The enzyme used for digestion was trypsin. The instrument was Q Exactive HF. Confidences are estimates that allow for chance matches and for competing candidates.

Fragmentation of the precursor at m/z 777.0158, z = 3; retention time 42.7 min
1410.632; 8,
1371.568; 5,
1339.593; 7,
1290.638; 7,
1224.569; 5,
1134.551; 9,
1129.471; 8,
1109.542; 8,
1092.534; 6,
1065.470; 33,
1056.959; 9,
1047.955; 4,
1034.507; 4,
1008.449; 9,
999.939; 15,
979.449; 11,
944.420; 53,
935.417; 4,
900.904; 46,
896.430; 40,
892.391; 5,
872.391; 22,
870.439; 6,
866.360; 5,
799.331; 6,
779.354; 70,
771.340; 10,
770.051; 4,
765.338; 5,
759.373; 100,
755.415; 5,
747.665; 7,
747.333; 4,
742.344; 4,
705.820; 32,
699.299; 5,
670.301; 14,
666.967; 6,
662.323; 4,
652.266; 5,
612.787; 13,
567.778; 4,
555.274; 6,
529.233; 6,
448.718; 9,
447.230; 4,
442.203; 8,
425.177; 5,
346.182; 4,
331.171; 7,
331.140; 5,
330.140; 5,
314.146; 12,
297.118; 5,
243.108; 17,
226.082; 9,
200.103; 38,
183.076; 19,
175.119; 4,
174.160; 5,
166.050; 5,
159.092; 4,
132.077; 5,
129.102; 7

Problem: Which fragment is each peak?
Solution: [(175.119, "y_1 +R"), (346.182, "y_3 +GN"), (447.230, "y_4 +T"), (662.323, "y_6 +NT"), (759.373, "y_7 +P"), (896.430, "y_8 +H"), (448.718, "y_8 2+"), (1109.542, "y_10 +NV"), (555.274, "y_10 2+"), (1224.569, "y_11 +D"), (612.787, "y_11 2+"), (1339.593, "y_12 +D"), (670.301, "y_12 2+"), (1410.632, "y_13 +A"), (705.820, "y_13 2+"), (779.354, "y_14 2+ +F"), (872.391, "y_15 2+ +W"), (900.904, "y_16 2+ +G"), (944.420, "y_17 2+ +S"), (1008.449, "y_18 2+ +Q"), (1065.470, "y_19 2+ +N"), (200.103, "b_2 +AQ"), (314.146, "b_3 +N"), (442.203, "b_4 +Q"), (529.233, "b_5 +S"), (742.344, "y_7-NH3"), (892.391, "y_16-NH3 2+"), (935.417, "y_17-H2O 2+"), (999.939, "y_18-NH3 2+"), (1056.959, "y_19-NH3 2+"), (183.076, "b_2-NH3"), (297.118, "b_3-NH3"), (425.177, "b_4-NH3"), (771.340, "p-NH3 3+"), (243.108, "internal-QN"), (330.140, "internal-NQS"), (331.140, "internal-SGW"), (159.092, "immonium W")]

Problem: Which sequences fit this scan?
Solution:
- AQNQSGWFADDNVHPNTTGNR 99%

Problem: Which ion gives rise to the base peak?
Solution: The ion y_7 accounts for m/z 759.373: the last 7 residues (PNTTGNR), charge 1+.

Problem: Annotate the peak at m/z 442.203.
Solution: m/z 442.203, ion b_4, the first 4 residues (AQNQ), charge 1+.